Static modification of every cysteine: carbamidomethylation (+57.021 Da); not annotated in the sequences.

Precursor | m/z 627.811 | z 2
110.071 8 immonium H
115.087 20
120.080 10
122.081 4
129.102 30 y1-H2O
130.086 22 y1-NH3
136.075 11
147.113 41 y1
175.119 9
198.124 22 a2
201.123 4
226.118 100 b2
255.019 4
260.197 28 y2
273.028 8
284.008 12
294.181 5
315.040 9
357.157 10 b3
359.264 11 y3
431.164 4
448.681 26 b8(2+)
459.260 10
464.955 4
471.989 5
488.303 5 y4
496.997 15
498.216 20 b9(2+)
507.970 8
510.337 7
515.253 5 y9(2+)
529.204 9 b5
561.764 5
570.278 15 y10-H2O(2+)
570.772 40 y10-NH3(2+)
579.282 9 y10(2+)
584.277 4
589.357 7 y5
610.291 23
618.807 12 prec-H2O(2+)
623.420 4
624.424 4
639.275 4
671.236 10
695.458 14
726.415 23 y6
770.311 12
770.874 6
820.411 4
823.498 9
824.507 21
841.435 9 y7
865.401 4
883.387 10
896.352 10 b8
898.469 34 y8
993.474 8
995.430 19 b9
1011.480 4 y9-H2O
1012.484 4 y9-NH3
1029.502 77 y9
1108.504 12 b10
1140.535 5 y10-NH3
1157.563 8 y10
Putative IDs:
  PQMGDHTEVLK (99%)
Calculated mass: 1253.6074 Da; Intensity explained: 68%; Cleavages seen: 10 of 10; Protein match: Hydroxymethylglutaryl-CoA lyase, mitochondrial (HMGCL, P35914); Residues: 83-93; Precursor neutral mass: 1253.607 Da; Residues the ladder does not order: none

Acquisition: Derived from Homo sapiens. Method used for fragmentation: HCD.